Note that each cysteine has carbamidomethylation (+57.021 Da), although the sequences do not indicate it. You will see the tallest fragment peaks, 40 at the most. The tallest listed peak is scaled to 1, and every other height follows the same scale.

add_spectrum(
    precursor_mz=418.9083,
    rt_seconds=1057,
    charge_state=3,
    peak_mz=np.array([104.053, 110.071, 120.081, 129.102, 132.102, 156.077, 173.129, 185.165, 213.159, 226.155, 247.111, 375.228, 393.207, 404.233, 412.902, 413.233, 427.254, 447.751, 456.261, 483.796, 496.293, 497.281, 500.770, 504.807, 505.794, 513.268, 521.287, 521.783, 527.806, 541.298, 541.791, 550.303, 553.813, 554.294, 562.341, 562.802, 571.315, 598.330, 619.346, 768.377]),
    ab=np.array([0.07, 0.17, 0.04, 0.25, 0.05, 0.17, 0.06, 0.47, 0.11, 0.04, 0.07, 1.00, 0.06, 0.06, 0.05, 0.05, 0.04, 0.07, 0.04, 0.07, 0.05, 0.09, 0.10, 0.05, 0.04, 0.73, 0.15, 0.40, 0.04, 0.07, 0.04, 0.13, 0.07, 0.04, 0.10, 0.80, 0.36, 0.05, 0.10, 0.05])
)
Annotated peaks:
| m/z | ion |
|---|---|
| 247.111 | y2 +PM |
| 393.207 | y6^2+ |
| 521.783 | y8^2+ +TR |
| 571.315 | y9^2+ +V |
| 213.159 | b2 +IV |
| 504.807 | b8^2+ |
| 768.377 | y6-17 |
| 513.268 | y8-17^2+ |
| 562.802 | y9-17^2+ |
| 496.293 | b8-17^2+ |
| 185.165 | a2 |
| 412.902 | precursor-18^3+ |
| 413.233 | precursor-17^3+ |
| 104.053 | Imm-M |
Plausible peptides:
1. IVTRPRERPM | 0.90
PTMs: none
Calculated mass: 1253.7027 Da
Error: +0.3 ppm
Share of listed intensity explained: 52%
Backbone bonds with an ion: 4 of 9
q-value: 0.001
Protein: NADH dehydrogenase [ubiquinone] 1 beta subcomplex subunit 9 (NDUFB9, Q9Y6M9)
Protein positions: 170-179
Measured neutral mass: 1253.703 Da

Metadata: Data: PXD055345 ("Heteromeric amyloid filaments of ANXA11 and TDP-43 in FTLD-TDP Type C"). The sample originates from Homo sapiens. Sample details: material: prefrontal cortex, sarkosyl-insoluble filament extract; clinical group: FTLD-TDP type C; extract: sarkosyl-insoluble, chymotrypsin digest; fraction: 3. The peptides result from digestion with chymotrypsin. The mass spectrometer used was Q Exactive Plus, with HCD as the fragmentation method.